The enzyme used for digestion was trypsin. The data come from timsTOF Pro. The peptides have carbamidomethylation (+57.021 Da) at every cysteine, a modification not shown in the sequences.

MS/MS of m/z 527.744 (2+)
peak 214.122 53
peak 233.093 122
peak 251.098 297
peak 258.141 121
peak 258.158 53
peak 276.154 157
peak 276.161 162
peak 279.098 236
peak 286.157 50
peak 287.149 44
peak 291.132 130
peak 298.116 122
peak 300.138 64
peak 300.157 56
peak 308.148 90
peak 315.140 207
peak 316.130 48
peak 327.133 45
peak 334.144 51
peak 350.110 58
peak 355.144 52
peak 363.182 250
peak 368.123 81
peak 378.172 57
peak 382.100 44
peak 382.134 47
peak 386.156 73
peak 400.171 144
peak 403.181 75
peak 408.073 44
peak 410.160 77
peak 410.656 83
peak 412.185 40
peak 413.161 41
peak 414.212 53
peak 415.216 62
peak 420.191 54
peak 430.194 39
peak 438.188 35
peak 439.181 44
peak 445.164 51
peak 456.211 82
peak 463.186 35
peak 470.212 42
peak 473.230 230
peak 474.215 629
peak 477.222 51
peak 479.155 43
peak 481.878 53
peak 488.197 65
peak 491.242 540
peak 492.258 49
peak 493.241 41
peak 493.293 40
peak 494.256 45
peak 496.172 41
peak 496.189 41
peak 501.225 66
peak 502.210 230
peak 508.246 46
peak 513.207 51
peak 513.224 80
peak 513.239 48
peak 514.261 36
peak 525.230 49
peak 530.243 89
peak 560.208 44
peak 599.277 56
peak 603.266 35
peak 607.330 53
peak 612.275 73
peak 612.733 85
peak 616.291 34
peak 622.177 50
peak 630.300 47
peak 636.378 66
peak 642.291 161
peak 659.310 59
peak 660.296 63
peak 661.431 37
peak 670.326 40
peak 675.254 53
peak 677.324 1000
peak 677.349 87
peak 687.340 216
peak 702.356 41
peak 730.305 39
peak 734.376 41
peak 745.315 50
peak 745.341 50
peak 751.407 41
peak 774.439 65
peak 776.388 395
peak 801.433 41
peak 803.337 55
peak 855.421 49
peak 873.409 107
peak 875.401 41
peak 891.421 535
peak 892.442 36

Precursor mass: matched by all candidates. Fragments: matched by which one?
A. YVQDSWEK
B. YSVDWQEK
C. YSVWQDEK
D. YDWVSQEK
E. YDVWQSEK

Which one? E, YDVWQSEK. The b and y ions that match come to 2 for A, 3 for B, 3 for C, 5 for D and 8 for E.

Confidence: 0.99
Explained peaks:
a2+ 251.098
y2-H2O+ 258.141
y2+ 276.154
b2+ 279.098
y3+ 363.182
b3+ 378.172
VWQ internal 414.212
y4-H2O+ 473.230
y4-NH3+ 474.215
y4+ 491.242
y5-H2O+ 659.310
y5-NH3+ 660.296
y5+ 677.324
y6+ 776.388
y7-H2O+ 873.409
y7+ 891.421